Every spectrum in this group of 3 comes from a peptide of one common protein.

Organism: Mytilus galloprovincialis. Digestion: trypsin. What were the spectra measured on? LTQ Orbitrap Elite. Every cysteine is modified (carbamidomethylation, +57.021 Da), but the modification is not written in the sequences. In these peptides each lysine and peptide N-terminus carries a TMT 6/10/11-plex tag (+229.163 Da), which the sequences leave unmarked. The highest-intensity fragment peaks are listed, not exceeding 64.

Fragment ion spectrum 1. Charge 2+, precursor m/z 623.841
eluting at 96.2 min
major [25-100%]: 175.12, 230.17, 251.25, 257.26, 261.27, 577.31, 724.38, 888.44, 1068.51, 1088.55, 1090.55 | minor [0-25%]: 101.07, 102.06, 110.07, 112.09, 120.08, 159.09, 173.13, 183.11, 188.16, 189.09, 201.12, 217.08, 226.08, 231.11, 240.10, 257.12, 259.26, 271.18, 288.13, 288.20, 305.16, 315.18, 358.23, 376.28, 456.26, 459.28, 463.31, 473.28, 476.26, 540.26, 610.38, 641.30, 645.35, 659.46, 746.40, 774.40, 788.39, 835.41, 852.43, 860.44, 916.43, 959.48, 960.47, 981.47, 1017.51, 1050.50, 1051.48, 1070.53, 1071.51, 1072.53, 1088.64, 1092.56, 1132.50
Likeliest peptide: QTWENALR (0.99)
Ion assignments: 175.12 y1 | 288.20 y2 | 473.28 y4 | 358.23 b1 | 459.28 b2 | 645.35 b3 | 774.40 b4 | 888.44 b5 | 959.48 b6 | 271.18 y2-17 | 456.26 y4-17 | 746.40 a4 | 860.44 a5 | 101.07 immonium Q | 102.06 immonium E | 112.09 immonium R-17 | 159.09 immonium W | 230.17 whole tag

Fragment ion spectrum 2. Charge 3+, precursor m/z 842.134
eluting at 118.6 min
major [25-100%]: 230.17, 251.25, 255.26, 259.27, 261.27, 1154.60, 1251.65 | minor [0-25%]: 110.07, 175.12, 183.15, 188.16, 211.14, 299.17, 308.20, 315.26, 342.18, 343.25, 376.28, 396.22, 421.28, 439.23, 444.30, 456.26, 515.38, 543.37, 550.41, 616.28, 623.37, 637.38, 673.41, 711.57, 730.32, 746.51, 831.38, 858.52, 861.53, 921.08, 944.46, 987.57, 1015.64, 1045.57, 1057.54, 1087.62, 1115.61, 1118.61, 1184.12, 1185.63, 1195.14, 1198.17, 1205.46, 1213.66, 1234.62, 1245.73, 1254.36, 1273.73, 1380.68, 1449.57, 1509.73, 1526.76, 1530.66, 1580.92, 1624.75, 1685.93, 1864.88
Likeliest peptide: ITVKDEEPPIITNCPPSR (0.99)
Ion assignments: 175.12 y1 | 456.26 y4 | 616.28 y5 | 730.32 y6 | 831.38 y7 | 944.46 y8 | 1057.54 y9 | 1154.60 y10 | 1251.65 y11 | 1380.68 y12 | 1509.73 y13 | 1624.75 y14 | 343.25 b1 | 444.30 b2 | 543.37 b3 | 1015.64 b5 | 1273.73 b7 | 637.38 b7^2 | 1580.92 b10 | 342.18 y3-17 | 439.23 y4-17 | 1234.62 y11-17 | 315.26 a1 | 515.38 a3 | 183.15 int PI-28 | 211.14 int PI | 308.20 int PPI | 421.28 int PPII | 673.41 int TVKD | 230.17 whole tag

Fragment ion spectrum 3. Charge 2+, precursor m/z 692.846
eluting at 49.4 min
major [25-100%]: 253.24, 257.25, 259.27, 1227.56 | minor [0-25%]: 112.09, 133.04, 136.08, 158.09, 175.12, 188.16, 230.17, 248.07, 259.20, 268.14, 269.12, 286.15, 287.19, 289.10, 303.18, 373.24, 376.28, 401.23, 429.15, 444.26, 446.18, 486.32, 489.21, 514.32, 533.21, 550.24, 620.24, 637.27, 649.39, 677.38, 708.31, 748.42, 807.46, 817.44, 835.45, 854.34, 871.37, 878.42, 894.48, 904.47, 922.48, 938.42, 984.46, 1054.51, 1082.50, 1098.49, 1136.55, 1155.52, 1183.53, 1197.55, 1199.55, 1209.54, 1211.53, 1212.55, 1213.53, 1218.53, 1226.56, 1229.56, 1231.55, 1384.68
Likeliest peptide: GNIYASSCQR (0.99)
Ion assignments: 175.12 y1 | 303.18 y2 | 550.24 y4 | 637.27 y5 | 708.31 y6 | 871.37 y7 | 984.46 y8 | 1098.49 y9 | 287.19 b1 | 401.23 b2 | 514.32 b3 | 677.38 b4 | 748.42 b5 | 835.45 b6 | 922.48 b7 | 158.09 y1-17 | 286.15 y2-17 | 446.18 y3-17 | 533.21 y4-17 | 620.24 y5-17 | 854.34 y7-17 | 817.44 b6-18 | 904.47 b7-18 | 259.20 a1 | 373.24 a2 | 486.32 a3 | 649.39 a4 | 807.46 a6 | 894.48 a7 | 1384.68 precursor | 112.09 immonium R-17 | 133.04 immonium C(cam) | 136.08 immonium Y | 230.17 whole tag

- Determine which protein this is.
  Uncharacterized protein (MGAL_10B087800, A0A8B6HRU8).